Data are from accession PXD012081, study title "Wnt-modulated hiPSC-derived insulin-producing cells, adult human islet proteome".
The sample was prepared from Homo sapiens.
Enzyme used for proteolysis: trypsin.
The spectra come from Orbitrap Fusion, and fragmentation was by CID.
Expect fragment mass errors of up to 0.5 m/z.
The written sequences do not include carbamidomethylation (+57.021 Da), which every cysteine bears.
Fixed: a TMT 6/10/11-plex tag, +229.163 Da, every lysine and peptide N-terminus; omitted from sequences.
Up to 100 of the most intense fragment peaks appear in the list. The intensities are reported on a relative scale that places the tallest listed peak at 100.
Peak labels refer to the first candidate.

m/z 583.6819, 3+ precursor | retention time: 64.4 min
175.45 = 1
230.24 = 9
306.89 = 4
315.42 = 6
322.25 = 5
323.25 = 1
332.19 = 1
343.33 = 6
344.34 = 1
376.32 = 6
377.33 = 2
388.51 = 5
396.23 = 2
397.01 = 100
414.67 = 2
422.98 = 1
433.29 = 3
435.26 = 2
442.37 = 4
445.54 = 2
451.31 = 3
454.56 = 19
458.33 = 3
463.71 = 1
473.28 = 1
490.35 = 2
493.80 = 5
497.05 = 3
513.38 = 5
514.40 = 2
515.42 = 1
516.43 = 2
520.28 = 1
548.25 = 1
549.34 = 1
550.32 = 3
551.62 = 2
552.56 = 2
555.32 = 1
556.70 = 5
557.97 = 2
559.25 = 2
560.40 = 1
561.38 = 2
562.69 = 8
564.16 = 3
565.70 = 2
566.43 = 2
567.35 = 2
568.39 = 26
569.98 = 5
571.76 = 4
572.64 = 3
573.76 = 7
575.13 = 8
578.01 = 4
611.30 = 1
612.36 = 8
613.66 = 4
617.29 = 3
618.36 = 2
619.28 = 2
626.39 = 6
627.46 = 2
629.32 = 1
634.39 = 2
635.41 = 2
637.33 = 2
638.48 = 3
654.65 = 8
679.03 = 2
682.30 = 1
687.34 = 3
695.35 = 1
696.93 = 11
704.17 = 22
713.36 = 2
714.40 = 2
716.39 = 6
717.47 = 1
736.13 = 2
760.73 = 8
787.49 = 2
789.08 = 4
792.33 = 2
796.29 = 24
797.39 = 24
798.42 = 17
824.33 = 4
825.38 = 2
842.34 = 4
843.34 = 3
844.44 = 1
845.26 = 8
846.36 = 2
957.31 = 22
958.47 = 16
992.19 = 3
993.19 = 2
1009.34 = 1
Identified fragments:
376.32: y1 +K
397.01: y4^2 +YPR
454.56: y5^2 +D
562.69: y7^2 +SE
704.17: y10^2 +VAI
343.33: b1 +I
442.37: b2 +V
513.38: b3 +A
626.39: b4 +I
713.36: b5 +S
957.31: b7 +ED
687.34: b10^2 +YPR
612.36: y3-17
377.33: y1+i
627.46: b4+i
958.47: b7+i
ID: IVAISEDYPRK
Probability correct: 99%
Formula: C74[13C]8H135N17[15N]2O22 | Explained intensity: 41% | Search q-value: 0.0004 | Protein: Desmoglein-2 (DSG2, Q14126) | Observed mass: 1748.024 Da